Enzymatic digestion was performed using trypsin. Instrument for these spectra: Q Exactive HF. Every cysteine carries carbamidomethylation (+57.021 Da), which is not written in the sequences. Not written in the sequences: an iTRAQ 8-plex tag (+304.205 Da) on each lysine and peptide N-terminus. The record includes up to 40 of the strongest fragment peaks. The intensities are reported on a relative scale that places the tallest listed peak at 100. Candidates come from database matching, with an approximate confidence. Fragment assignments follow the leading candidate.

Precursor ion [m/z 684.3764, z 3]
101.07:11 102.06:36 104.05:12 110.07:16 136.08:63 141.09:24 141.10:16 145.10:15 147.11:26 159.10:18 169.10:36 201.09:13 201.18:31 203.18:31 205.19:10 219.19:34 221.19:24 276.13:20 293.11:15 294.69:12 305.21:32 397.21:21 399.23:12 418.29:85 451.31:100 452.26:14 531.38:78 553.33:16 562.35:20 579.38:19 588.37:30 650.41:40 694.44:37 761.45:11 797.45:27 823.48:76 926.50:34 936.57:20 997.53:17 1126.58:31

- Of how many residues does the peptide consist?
  12 residues.

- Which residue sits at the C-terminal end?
  Lysine, symbol K.

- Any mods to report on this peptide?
  None to report.

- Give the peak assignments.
  451.31 (y1 +K); 579.38 (y2 +Q); 650.41 (y3 +A); 553.33 (b2 +FT); 797.45 (b4 +MI); 926.50 (b5 +E); 997.53 (b6 +A); 1126.58 (b7 +E); 562.35 (y2-NH3); 761.45 (y4-NH3); 101.07 (imm Q); 102.06 (imm E); 104.05 (imm M)

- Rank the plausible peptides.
  FTMIEAEFQAQK
Certainty: 99%
Also possible: none

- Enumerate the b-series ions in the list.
  b2, b4, b5, b6 and b7.

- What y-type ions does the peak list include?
  y1, y2 and y3.

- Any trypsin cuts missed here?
  Zero missed sites.

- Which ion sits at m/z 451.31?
  Assignment for m/z 451.31: y1, i.e. the last residue (K), charge 1+.